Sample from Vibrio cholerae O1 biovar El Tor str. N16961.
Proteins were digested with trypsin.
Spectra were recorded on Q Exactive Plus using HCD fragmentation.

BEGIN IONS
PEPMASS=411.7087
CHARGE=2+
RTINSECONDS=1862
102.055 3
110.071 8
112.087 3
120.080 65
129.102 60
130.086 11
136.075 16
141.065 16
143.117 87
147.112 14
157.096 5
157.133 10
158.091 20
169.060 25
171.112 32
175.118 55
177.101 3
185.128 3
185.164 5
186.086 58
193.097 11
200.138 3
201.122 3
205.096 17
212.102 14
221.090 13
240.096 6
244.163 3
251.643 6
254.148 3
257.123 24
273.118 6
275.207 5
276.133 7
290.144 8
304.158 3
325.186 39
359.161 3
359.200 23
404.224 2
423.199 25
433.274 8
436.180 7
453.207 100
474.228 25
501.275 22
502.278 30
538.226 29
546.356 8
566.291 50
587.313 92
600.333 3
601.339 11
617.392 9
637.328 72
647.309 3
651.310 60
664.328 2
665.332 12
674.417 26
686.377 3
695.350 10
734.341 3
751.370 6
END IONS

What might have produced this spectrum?
ANAIYDR
Match confidence: firm

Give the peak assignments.
112.087,imm(R-NH3)
136.075,imm(Y)
158.091,a2
169.060,b2-NH3
175.118,y1
186.086,b2
240.096,b3-NH3
257.123,b3
273.118,y2-NH3
290.144,y2
436.180,y3-NH3
453.207,y3
566.291,y4
637.328,y5
734.341,y6-NH3
751.370,y6

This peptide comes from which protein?
High frequency lysogenization protein HflD homolog (hflD, Q9KSX9), residues 2 to 8.

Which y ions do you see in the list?
y1, y2, y3, y4, y5 and y6.

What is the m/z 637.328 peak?
The peak at m/z 637.328 comes from y5, that is, the last 5 residues (AIYDR), charge 1+.

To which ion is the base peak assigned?
mz=453.207; ion=y3; description=the last 3 residues (YDR), charge 1+